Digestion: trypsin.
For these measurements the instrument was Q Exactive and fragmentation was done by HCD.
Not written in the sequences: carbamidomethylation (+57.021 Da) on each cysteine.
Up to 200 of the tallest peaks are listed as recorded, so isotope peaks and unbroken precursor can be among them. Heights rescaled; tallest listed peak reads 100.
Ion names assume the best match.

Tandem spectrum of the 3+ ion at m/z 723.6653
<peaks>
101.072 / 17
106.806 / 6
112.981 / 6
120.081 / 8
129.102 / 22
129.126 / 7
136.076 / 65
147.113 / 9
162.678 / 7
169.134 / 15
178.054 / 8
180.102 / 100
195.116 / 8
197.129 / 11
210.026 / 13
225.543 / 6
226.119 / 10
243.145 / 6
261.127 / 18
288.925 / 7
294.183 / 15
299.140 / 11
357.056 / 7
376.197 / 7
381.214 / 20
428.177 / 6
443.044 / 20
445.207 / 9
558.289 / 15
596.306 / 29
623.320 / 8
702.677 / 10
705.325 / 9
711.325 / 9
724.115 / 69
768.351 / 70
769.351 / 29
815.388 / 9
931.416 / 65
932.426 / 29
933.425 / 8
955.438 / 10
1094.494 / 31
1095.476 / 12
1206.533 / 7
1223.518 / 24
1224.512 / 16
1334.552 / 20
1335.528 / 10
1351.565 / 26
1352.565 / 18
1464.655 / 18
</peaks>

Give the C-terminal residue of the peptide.
Lysine, K.

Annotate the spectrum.
147.113 [y(1) +K]; 294.183 [y(2) +F]; 381.214 [y(3) +S]; 596.306 [y(5) +SQ]; 711.325 [y(6) +D]; 768.351 [y(7) +G]; 931.416 [y(8) +Y]; 1094.494 [y(9) +Y]; 1223.518 [y(10) +E]; 1351.565 [y(11) +Q]; 1464.655 [y(12) +I]; 261.127 [b(2) +IM(+15.99)]; 705.325 [b(6)]; 129.102 [y(1)-H2O]; 1334.552 [y(11)-NH3]; 197.129 [b(2)-CH4SO]; 243.145 [internal NK]; 445.207 [internal SDNK]; 101.072 [imm. Q]; 120.081 [imm. F]; 136.076 [imm. Y]; 769.351 [y(7) isotope]; 932.426 [y(8) isotope]; 933.425 [y(8) 2nd isotope]; 1224.512 [y(10) isotope]; 1352.565 [y(11) isotope]

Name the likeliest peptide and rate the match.
IM(+15.99)SDNKIQEYYGDSQSFK
Confidence: 0.99

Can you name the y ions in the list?
y1, y2, y3, y5, y6, y7, y8, y9, y10, y11 and y12.

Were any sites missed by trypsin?
Cleavage was missed after K6, for a total of 1.